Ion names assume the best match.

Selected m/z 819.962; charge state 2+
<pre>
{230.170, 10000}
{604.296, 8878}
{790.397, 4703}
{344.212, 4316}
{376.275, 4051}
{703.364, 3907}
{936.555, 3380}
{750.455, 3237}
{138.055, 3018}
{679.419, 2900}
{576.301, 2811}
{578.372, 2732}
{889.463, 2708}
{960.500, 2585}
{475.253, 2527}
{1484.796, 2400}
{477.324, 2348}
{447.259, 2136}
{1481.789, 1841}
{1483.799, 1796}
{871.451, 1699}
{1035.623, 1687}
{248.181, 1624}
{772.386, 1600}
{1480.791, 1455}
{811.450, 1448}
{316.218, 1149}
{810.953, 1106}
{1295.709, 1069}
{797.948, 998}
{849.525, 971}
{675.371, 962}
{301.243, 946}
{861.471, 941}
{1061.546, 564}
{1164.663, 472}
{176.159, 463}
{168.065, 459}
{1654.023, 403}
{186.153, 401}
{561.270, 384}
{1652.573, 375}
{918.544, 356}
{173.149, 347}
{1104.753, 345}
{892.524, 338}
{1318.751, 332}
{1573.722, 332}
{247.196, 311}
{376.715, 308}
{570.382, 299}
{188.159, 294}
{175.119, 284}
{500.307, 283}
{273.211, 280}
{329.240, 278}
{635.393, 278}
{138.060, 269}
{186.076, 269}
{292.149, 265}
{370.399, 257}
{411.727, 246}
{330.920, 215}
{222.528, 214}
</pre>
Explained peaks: 230.170 (whole tag); 316.218 (a1); 344.212 (b1); 376.275 (y1); 447.259 (a2); 475.253 (b2); 477.324 (y2); 576.301 (a3); 578.372 (y3); 604.296 (b3); 675.371 (a4); 679.419 (y4); 703.364 (b4); 750.455 (y5); 772.386 (b5-H2O); 790.397 (b5); 810.953 (prec-H2O^2); 811.450 (prec-NH3^2); 849.525 (y6); 861.471 (a6); 871.451 (b6-H2O); 889.463 (b6); 918.544 (y7-H2O); 936.555 (y7); 960.500 (b7); 1035.623 (y8); 1061.546 (b8); 1164.663 (y9); 1295.709 (y10)
Best hit: [TMT6plex]-NMEVSVATTTK[TMT6plex] - 0.99
PTMs: a TMT 6/10/11-plex tag on the N-terminus and a TMT 6/10/11-plex tag on K11 | Molecular formula: C64[13C]8H125N15[15N]2O23S | Calculated mass: 1637.9064 Da | Bonds covered: 10 of 10 | Taxon: Homo sapiens

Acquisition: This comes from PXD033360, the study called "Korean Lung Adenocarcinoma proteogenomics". Sample origin: Homo sapiens. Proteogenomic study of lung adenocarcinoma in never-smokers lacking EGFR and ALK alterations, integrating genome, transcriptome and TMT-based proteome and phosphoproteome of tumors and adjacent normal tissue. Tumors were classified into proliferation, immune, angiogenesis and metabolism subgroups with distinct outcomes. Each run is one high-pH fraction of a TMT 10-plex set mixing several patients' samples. Cleavage enzyme: trypsin. MS2 spectra: HCD, acquired on Q Exactive.